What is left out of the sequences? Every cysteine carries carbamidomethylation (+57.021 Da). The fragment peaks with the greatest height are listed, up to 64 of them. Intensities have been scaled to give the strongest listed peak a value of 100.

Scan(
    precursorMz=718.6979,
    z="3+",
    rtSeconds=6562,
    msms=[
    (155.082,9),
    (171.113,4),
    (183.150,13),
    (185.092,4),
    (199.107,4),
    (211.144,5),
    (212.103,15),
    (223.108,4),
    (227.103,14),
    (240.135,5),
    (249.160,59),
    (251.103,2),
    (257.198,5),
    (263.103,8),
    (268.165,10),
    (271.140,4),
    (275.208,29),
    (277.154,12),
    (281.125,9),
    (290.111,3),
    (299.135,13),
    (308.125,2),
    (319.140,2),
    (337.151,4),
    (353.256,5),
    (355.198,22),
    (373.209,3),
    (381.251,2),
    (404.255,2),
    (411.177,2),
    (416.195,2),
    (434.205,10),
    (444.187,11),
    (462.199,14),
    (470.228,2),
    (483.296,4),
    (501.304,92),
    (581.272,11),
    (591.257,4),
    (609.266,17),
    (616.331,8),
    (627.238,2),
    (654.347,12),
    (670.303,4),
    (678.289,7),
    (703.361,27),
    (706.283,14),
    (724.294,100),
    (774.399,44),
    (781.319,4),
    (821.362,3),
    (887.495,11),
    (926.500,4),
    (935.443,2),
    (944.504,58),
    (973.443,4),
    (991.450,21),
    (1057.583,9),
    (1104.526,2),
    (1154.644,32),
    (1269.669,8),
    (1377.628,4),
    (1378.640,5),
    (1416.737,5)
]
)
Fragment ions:
275.208  y(2) +KK
404.255  y(3) +E
501.304  y(4) +P
616.331  y(5) +D
703.361  y(6) +S
774.399  y(7) +A
944.504  y(9) +GL
1057.583  y(10) +L
1154.644  y(11) +P
1269.669  y(12) +D
1416.737  y(13) +F
277.154  b(2) +LY
257.198  y(2)-H2O
483.296  y(4)-H2O
926.500  y(9)-H2O
249.160  a(2)
155.082  int PG
171.113  int LG
183.150  int PL-CO
199.107  int PE-CO
211.144  int PL
212.103  int PGG
223.108  int SY-CO
227.103  int PE
251.103  int SY
263.103  int FD
268.165  int PLG
290.111  int GSY-H2O
299.135  int PGGS
308.125  int GSY
355.198  int PEK
381.251  int PLGL
462.199  int PGGSY
470.228  int DPEK
609.266  int PGGSYF
Likeliest peptide: LYPGGSYFDPLGLASDPEKK (0.99)
Elemental formula: C100H148N22O31 | Theoretical neutral mass: 2153.0681 Da | Precursor mass error: +1.8 ppm | Backbone bonds with an ion: 12 of 19 | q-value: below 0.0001 | Precursor neutral mass: 2153.072 Da | Order not fixed by the main ion series: L1-Y2, P3-Y7, G12-L13

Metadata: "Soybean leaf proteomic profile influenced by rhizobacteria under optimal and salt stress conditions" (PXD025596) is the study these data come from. Species of origin: Glycine max. Conditions of this sample: material: leaf; setting: growth chamber, vermiculite; time: 28 days after planting. Protease for the digest: trypsin. The peptides were measured on Q Exactive HF.